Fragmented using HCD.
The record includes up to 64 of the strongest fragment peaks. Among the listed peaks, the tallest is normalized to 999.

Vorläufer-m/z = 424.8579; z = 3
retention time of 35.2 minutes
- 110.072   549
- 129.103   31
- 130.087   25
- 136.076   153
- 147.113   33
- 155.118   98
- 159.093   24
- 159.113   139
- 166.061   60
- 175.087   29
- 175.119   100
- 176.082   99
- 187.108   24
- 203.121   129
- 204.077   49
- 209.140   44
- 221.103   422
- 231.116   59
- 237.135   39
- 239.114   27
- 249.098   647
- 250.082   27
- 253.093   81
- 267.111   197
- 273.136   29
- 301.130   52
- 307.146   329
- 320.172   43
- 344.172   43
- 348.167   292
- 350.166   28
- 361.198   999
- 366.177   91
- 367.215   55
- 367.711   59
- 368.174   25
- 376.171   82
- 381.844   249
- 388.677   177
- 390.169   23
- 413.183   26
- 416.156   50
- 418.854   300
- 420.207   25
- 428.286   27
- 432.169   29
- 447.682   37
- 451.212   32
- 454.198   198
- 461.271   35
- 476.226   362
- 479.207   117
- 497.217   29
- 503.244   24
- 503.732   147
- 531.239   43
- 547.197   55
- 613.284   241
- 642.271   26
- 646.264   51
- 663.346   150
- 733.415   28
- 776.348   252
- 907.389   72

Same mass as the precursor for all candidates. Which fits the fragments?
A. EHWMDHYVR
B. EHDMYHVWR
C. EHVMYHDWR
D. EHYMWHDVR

C, which is EHVMYHDWR.

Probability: 99%
Assigned peaks: 110.072 is imm(H) | 136.076 is imm(Y) | 159.093 is imm(W) | 175.119 is y1 | 203.121 is internal VM-CO | 209.140 is internal HV-CO | 231.116 is internal VM | 237.135 is internal HV | 239.114 is a2 | 249.098 is b2-H2O | 253.093 is internal HD | 267.111 is b2 | 273.136 is internal YH-CO | 301.130 is internal YH | 307.146 is y4²⁺ | 344.172 is y2-NH3 | 348.167 is b3-H2O | 361.198 is y2 | 366.177 is b3 | 368.174 is internal HVM | 381.844 is y8³⁺ | 388.677 is y5²⁺ | 390.169 is b6-H2O²⁺ | 416.156 is internal YHD | 418.854 is precursor-H2O³⁺ | 432.169 is internal MYH | 447.682 is b7-H2O²⁺ | 454.198 is y6²⁺ | 476.226 is y3 | 479.207 is b4-H2O | 497.217 is b4 | 503.732 is y7²⁺ | 531.239 is internal HVMY | 547.197 is internal MYHD | 613.284 is y4 | 642.271 is b5-H2O | 776.348 is y5 | 907.389 is y6